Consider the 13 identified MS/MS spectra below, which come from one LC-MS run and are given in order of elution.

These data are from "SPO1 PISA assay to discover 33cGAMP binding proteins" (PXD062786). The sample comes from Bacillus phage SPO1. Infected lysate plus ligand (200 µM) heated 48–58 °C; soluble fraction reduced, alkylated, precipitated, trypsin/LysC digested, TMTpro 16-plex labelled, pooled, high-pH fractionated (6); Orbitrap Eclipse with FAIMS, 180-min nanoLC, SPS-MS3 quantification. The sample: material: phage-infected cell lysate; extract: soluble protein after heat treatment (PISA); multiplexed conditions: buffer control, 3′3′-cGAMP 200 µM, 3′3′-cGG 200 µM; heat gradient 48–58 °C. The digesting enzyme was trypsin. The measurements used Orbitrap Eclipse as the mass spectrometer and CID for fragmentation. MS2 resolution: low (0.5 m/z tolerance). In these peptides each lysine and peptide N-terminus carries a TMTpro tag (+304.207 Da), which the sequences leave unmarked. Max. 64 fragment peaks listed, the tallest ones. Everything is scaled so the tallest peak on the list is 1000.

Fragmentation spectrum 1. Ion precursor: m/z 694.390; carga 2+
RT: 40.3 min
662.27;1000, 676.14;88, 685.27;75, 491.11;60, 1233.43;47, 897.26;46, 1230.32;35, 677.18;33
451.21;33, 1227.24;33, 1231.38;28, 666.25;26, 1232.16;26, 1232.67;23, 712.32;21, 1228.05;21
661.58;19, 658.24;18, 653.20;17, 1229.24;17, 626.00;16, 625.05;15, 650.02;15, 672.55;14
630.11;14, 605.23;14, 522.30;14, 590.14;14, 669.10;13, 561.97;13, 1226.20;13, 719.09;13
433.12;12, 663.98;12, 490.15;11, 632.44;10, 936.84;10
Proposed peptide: ADVEM[+15.9949]AK [strong]
Bonds covered: 2 of 6; Observed mass: 1386.765 Da
Fragment matches:
| m/z | ion |
|---|---|
| 685.27 | precursor-H2O++ |
| 491.11 | b2+ |
| 897.26 | y5+ |
| 451.21 | y1+ |

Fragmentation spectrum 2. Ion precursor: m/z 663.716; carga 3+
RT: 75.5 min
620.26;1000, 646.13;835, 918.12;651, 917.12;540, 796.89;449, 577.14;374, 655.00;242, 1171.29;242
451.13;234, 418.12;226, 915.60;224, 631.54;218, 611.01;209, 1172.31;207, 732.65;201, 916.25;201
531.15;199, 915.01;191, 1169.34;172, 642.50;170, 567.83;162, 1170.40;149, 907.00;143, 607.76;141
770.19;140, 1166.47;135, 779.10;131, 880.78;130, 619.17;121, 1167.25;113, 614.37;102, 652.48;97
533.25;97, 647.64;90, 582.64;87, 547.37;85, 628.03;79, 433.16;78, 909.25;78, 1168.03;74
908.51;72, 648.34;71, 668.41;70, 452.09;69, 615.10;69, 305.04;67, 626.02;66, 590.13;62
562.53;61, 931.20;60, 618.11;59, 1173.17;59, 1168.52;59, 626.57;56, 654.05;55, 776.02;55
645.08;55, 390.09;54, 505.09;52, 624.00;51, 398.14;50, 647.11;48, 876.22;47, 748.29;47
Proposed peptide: QNDIPQPIRGDK [strong]
Bonds covered: 4 of 11; Observed mass: 1988.126 Da
Fragment matches:
| m/z | ion |
|---|---|
| 451.13 | y1+ |
| 607.76 | y8++ |
| 770.19 | b11++ or y11-H2O++ |
| 779.10 | y11++ |
| 547.37 | b2+ |
| 452.09 | y1+ M+1 |

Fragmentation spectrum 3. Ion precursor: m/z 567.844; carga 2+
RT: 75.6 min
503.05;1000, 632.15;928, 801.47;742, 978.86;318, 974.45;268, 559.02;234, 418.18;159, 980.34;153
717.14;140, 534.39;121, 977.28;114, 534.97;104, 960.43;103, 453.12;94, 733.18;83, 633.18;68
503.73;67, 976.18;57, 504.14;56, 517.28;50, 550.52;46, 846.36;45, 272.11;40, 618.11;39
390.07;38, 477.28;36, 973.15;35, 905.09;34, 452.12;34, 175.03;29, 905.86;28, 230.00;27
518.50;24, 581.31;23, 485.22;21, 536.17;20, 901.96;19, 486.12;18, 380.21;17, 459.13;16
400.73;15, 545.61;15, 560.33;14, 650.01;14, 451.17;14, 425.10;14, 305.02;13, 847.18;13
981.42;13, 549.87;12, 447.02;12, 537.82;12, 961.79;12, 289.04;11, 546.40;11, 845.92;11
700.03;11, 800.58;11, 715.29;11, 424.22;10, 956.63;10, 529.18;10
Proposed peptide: IVDTLNR [very strong]
Bonds covered: 6 of 6; Observed mass: 1133.673 Da
Fragment matches:
| m/z | ion |
|---|---|
| 503.05 | y4+ |
| 632.15 | b3+ |
| 559.02 | precursor-H2O++ |
| 418.18 | b1+ |
| 717.14 | y6+ |
| 960.43 | b6+ |
| 733.18 | b4+ |
| 633.18 | b3+ M+1 |
| 517.28 | b2+ |
| 846.36 | b5+ |
| 618.11 | y5+ |
| 390.07 | a1+ |
| 175.03 | y1+ |
| 485.22 | y4-H2O+ |
| 847.18 | b5+ M+1 |

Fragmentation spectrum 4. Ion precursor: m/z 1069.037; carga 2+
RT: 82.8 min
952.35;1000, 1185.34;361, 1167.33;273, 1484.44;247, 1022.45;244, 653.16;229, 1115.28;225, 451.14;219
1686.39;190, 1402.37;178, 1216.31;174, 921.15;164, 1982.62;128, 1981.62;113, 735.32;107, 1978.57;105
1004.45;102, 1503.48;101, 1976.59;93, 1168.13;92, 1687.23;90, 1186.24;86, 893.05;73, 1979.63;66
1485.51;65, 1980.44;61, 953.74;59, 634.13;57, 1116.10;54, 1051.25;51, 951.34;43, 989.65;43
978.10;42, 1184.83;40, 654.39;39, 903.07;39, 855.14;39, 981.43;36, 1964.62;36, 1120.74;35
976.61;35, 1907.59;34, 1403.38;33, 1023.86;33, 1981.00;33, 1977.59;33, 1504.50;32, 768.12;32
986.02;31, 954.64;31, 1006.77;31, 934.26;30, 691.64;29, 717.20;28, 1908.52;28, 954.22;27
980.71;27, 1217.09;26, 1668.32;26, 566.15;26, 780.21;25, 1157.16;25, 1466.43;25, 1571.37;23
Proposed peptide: GGSQTWTYPSDSDK [very strong]
Bonds covered: 10 of 13; Observed mass: 2136.059 Da
Fragment matches:
| m/z | ion |
|---|---|
| 952.35 | y6+ |
| 1185.34 | b8+ |
| 1167.33 | b8-H2O+ |
| 1484.44 | b11+ |
| 1022.45 | b7+ |
| 653.16 | y3+ |
| 1115.28 | y7+ |
| 451.14 | y1+ |
| 1686.39 | b13+ |
| 1402.37 | y9+ |
| 1216.31 | y8+ |
| 921.15 | b6+ |
| 735.32 | b5+ |
| 1004.45 | b7-H2O+ |
| 1503.48 | y10+ |
| 1168.13 | b8-H2O+ M+1 |
| 1687.23 | b13+ M+1 |
| 1186.24 | b8+ M+1 |
| 634.13 | b4+ |
| 1116.10 | y7+ M+1 |
| 903.07 | b6-H2O+ |
| 855.14 | y5+ |
| 1403.38 | y9+ M+1 |
| 1504.50 | y10+ M+1 |
| 768.12 | y4+ |
| 934.26 | y6-H2O+ |
| 717.20 | b5-H2O+ |
| 566.15 | y2+ |
| 1466.43 | b11-H2O+ |
| 1571.37 | b12+ |

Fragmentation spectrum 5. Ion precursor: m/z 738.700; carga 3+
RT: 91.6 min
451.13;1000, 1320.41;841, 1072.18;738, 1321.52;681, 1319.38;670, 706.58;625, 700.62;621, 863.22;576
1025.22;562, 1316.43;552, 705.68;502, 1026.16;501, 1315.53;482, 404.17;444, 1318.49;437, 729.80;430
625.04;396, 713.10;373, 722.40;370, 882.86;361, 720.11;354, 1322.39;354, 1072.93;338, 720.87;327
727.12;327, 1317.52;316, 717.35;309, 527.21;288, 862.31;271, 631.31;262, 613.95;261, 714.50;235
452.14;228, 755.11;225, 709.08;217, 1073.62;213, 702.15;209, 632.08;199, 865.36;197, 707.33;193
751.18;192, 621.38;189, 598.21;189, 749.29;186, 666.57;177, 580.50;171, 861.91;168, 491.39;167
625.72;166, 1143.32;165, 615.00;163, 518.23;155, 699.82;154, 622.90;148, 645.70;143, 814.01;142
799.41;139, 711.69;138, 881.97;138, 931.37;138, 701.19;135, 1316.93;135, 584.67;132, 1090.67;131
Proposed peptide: NVISM[+15.9949]YDQETDM[+15.9949]K [very strong]
Bonds covered: 7 of 12; Observed mass: 2213.078 Da
Fragment matches:
| m/z | ion |
|---|---|
| 451.13 | y1+ |
| 882.86 | b12++ |
| 631.31 | b3+ |
| 452.14 | y1+ M+1 |
| 865.36 | b5+ |
| 598.21 | y2+ |
| 749.29 | y9++ |
| 518.23 | b2+ |
| 701.19 | b9++ |

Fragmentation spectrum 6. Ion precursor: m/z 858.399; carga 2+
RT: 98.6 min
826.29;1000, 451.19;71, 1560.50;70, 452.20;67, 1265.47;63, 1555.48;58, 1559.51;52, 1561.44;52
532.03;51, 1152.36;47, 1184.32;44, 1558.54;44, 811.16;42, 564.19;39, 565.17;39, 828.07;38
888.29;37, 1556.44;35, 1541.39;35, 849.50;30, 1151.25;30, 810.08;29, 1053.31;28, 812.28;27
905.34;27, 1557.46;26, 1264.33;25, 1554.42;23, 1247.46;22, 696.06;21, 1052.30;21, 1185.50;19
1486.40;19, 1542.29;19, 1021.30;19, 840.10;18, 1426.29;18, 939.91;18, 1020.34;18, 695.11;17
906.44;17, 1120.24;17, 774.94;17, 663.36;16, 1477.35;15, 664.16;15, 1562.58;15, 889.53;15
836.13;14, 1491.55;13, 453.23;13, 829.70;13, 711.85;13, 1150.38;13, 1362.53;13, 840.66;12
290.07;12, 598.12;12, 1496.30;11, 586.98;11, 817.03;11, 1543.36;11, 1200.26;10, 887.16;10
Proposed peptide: FYM[+15.9949]SYGDIEDR [strong]
Bonds covered: 3 of 10; Observed mass: 1714.783 Da
Fragment matches:
| m/z | ion |
|---|---|
| 532.03 | y4+ |
| 1184.32 | b7+ |
| 1541.39 | b10+ |
| 1264.33 | y10+ |
| 1247.46 | y10-NH3+ |
| 1185.50 | b7+ M+1 |
| 1542.29 | b10+ M+1 |

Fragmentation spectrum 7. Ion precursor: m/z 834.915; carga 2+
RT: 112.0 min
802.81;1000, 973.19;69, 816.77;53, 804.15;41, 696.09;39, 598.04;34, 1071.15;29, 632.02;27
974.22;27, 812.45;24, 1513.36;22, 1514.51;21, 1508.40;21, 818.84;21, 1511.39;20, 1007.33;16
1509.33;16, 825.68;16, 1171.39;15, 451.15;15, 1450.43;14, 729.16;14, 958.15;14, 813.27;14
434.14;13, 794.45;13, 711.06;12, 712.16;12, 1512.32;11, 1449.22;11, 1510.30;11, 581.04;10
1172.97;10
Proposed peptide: EM[+15.9949]DYVLPYYR [strong]
Bonds covered: 2 of 9; Observed mass: 1667.815 Da
Fragment matches:
| m/z | ion |
|---|---|
| 973.19 | y7+ |
| 696.09 | b3+ |
| 598.04 | y4+ |
| 974.22 | y7+ M+1 |

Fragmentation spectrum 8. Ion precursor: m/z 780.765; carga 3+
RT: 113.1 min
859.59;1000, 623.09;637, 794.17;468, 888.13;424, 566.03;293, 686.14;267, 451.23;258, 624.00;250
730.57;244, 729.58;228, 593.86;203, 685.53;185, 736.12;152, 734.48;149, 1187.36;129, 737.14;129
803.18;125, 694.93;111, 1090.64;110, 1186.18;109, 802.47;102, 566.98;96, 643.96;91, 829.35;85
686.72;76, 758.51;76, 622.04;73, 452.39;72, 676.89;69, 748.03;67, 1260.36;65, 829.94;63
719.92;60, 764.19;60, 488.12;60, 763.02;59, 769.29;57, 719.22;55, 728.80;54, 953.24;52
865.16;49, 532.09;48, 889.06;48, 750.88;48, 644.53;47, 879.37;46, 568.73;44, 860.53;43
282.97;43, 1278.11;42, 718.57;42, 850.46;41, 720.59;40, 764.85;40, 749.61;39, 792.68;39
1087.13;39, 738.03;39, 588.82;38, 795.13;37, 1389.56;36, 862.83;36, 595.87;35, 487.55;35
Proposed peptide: QVANQELVTTSELGDK [very strong]
Bonds covered: 9 of 15; Observed mass: 2339.273 Da
Fragment matches:
| m/z | ion |
|---|---|
| 859.59 | b13++ |
| 623.09 | y3+ |
| 794.17 | b12-H2O++ |
| 888.13 | b14++ |
| 566.03 | y2+ |
| 451.23 | y1+ |
| 624.00 | y3+ M+1 |
| 729.58 | b11-H2O++ or b11-NH3++ |
| 593.86 | b8++ |
| 685.53 | b10-H2O++ |
| 736.12 | y4+ |
| 694.93 | b10++ |
| 1186.18 | b8+ |
| 802.47 | b12++ |
| 566.98 | y2+ M+1 |
| 643.96 | b9++ |
| 452.39 | y1+ M+1 |
| 719.22 | y4-NH3+ |
| 865.16 | y5+ |
| 532.09 | b2+ |

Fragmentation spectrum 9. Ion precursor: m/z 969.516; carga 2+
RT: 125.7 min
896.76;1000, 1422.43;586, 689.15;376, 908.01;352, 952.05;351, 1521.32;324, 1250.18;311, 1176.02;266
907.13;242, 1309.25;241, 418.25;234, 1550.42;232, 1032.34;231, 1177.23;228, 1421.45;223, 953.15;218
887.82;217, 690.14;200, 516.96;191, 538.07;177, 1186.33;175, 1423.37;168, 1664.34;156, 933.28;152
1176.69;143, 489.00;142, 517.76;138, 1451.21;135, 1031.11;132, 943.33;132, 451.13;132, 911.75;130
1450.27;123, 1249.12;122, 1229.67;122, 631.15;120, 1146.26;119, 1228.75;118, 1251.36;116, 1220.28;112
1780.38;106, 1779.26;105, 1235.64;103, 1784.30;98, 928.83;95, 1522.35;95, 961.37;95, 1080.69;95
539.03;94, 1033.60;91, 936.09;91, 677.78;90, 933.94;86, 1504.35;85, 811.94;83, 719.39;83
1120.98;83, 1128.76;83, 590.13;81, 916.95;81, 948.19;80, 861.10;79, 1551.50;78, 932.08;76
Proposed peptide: IATVGDAVNYIQNQQ [very strong]
Bonds covered: 8 of 14; Observed mass: 1937.017 Da
Fragment matches:
| m/z | ion |
|---|---|
| 689.15 | b4+ |
| 907.13 | y7+ |
| 418.25 | b1+ |
| 1421.45 | b11+ |
| 690.14 | b4+ M+1 |
| 516.96 | y4+ |
| 489.00 | b2+ |
| 1249.12 | y11+ |
| 590.13 | b3+ |
| 861.10 | b6+ |
| 932.08 | b7+ |

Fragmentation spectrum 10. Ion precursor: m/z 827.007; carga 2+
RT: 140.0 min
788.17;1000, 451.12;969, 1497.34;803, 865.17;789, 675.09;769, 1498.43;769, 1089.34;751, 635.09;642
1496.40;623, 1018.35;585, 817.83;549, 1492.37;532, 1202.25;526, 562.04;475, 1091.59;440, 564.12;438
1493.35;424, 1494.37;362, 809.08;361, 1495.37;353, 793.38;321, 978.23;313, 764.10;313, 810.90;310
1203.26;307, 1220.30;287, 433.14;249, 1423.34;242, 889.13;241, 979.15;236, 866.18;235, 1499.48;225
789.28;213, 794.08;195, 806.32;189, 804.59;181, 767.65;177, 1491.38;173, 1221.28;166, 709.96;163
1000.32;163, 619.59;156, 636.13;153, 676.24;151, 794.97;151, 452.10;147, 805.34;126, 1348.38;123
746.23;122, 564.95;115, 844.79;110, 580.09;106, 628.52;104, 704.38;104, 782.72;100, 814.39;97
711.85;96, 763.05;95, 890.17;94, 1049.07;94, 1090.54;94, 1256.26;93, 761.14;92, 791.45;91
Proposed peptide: QELITEALK [very strong]
Bonds covered: 8 of 8; Observed mass: 1651.999 Da
Fragment matches:
| m/z | ion |
|---|---|
| 788.17 | b4+ |
| 451.12 | y1+ |
| 865.17 | y5+ |
| 675.09 | b3+ |
| 1089.34 | b7+ |
| 635.09 | y3+ |
| 1018.35 | b6+ |
| 817.83 | precursor-H2O++ |
| 1202.25 | b8+ |
| 562.04 | b2+ |
| 1091.59 | y7+ |
| 564.12 | y2+ |
| 978.23 | y6+ |
| 764.10 | y4+ |
| 1203.26 | b8+ M+1 |
| 1220.30 | y8+ |
| 889.13 | b5+ |
| 979.15 | y6+ M+1 |
| 866.18 | y5+ M+1 |
| 789.28 | b4+ M+1 |
| 1221.28 | y8+ M+1 |
| 1000.32 | b6-H2O+ |
| 636.13 | y3+ M+1 |
| 676.24 | b3+ M+1 |
| 452.10 | y1+ M+1 |
| 746.23 | y4-H2O+ |
| 564.95 | y2+ M+1 |
| 890.17 | b5+ M+1 |

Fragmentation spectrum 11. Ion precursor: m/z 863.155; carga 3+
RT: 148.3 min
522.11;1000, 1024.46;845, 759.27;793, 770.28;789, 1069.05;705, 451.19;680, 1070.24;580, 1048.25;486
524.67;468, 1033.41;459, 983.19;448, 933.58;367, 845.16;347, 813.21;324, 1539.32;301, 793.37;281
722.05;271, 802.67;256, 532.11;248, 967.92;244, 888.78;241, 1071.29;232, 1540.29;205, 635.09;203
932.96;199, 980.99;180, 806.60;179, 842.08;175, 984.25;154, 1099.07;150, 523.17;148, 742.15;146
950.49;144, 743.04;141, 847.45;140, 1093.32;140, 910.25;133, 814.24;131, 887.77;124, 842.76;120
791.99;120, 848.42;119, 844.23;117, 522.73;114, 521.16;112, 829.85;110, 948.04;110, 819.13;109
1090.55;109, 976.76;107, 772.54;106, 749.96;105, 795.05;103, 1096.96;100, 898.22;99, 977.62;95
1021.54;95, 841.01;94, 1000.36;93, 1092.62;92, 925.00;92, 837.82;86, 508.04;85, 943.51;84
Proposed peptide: QVPIAGLSPDQEPSAASLAK [very strong]
Bonds covered: 12 of 19; Observed mass: 2586.443 Da
Fragment matches:
| m/z | ion |
|---|---|
| 522.11 | y2+ |
| 1024.46 | b18-H2O++ |
| 759.27 | y12++ |
| 770.28 | b12++ |
| 1069.05 | b19++ |
| 451.19 | y1+ |
| 1048.25 | y8+ |
| 524.67 | y8++ |
| 1033.41 | b18++ |
| 983.19 | b7+ |
| 933.58 | b16++ |
| 813.21 | b5+ |
| 793.37 | y5+ |
| 722.05 | y4+ |
| 802.67 | y13++ |
| 532.11 | b2+ |
| 967.92 | b17-H2O++ |
| 888.78 | b15-H2O++ |
| 635.09 | y3+ |
| 984.25 | b7+ M+1 |
| 742.15 | b4+ |
| 814.24 | b5+ M+1 |
| 887.77 | y15++ |
| 819.13 | b13++ |
| 976.76 | b17++ |
| 898.22 | b15++ |

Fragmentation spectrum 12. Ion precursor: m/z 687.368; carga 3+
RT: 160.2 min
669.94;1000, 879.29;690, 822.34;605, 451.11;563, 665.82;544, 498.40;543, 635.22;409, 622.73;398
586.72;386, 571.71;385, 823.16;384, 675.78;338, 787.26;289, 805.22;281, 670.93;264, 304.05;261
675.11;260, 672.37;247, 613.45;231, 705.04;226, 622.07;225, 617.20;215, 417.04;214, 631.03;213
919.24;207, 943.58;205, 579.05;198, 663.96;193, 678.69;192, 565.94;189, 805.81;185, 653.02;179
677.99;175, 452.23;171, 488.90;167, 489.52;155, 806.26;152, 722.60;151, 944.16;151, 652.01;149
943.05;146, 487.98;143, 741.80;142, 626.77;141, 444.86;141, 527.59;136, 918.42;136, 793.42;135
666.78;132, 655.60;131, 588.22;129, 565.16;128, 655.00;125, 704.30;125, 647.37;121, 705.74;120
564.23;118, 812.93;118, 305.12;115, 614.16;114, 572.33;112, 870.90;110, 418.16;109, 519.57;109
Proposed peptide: ALYTNQFTLSEALER [strong]
Bonds covered: 8 of 14; Observed mass: 2059.082 Da
Fragment matches:
| m/z | ion |
|---|---|
| 669.94 | b9-H2O++ |
| 879.29 | b13++ |
| 822.34 | b12++ |
| 622.73 | b8++ |
| 571.71 | b7++ |
| 304.05 | y2+ |
| 705.04 | y12++ |
| 617.20 | y5+ |
| 417.04 | y3+ |
| 943.58 | b14++ |
| 678.69 | b9++ |
| 722.60 | b10++ |
| 918.42 | y8+ |
| 704.30 | y6+ |

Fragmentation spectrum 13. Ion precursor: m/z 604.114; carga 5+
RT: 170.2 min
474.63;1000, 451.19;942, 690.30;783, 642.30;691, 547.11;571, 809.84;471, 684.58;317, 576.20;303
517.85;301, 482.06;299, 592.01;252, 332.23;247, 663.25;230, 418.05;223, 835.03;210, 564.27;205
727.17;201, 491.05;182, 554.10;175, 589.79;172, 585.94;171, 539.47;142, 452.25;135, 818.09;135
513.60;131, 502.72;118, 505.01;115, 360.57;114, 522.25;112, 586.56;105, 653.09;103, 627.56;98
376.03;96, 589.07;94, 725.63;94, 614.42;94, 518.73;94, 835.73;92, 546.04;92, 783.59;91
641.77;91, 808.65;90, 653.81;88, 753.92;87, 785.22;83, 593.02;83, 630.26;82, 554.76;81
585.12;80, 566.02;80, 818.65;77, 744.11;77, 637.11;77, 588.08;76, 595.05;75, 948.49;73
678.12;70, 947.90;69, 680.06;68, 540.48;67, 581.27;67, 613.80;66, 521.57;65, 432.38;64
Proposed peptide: TGEAGDLPYEILQAM[+15.9949]GDQENIK [very strong]
Bonds covered: 4 of 21; Observed mass: 3015.534 Da
Fragment matches:
| m/z | ion |
|---|---|
| 474.63 | b7++ |
| 451.19 | y1+ |
| 663.25 | b4+ |
| 564.27 | y2+ |
| 452.25 | y1+ M+1 |
| 948.49 | b7+ |